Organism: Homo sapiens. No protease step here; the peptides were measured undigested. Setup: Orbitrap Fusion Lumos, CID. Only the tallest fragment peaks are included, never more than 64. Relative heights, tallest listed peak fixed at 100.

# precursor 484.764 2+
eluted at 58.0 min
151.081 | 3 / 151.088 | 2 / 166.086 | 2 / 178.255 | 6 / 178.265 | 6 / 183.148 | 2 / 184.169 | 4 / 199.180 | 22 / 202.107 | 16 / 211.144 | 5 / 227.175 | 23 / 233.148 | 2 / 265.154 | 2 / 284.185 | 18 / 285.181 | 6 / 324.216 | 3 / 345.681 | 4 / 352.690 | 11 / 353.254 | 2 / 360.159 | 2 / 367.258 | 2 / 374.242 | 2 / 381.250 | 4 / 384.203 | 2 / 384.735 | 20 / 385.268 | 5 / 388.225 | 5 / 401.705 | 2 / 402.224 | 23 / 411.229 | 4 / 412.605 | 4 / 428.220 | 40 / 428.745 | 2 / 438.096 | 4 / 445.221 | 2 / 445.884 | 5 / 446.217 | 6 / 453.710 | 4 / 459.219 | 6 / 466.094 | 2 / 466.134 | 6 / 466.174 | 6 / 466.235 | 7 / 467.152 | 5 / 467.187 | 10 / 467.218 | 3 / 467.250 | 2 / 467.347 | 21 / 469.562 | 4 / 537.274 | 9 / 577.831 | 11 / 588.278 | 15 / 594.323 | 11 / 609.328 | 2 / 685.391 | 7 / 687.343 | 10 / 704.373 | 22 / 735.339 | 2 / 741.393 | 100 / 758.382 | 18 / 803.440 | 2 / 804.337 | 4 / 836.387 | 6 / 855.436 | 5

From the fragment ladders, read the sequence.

The precursor at m/z 484.764, charge 2+, has a neutral mass of 967.513 Da.

From a start of water plus a proton (19.018), the y ions read from the C-terminal end:
y1 166.086: +147.068 = F
y2 265.154: +99.068 = V
y? 588.278: +323.124 = a mass that would fit H + W
y? 687.343: +99.065 = V
y? 758.382: +71.039 = A
y? 855.436: +97.054 = P
From the last y ion to the intact peptide (MH+): 113.08 = L/I

b ions in order from the N-terminus, measured from a proton (1.007):
b2 211.144: +210.137 = a mass that would fit L/I + P
b4 381.250: +170.106 = a mass that would fit A + V, or G + L/I
b? 704.373: +323.123 = a mass that would fit H + W
b? 803.440: +99.067 = V
Subtracting water and the last b ion from MH+: 147.07 = F

These steps get as far as LPAV(323.123 Da)VF, leaving the gaps open. Mass does not tell L from I, so L stands for either.

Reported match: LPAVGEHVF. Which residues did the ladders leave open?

- GEH: calculated 323.123, observed 323.123
Total: 967.513 Da calculated, 967.513 Da from the precursor.

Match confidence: 99%
What each peak is: y1 = 166.086 | a2 = 183.148 | b2 = 211.144 | y2 = 265.154 | b7(2+) = 352.690 | a4 = 353.254 | b4 = 381.250 | y3-18 = 384.203 | b8(2+) = 402.224 | y8(2+) = 428.220 | y5 = 588.278 | y6 = 687.343 | b7 = 704.373 | y7 = 758.382 | b8 = 803.440 | y8 = 855.436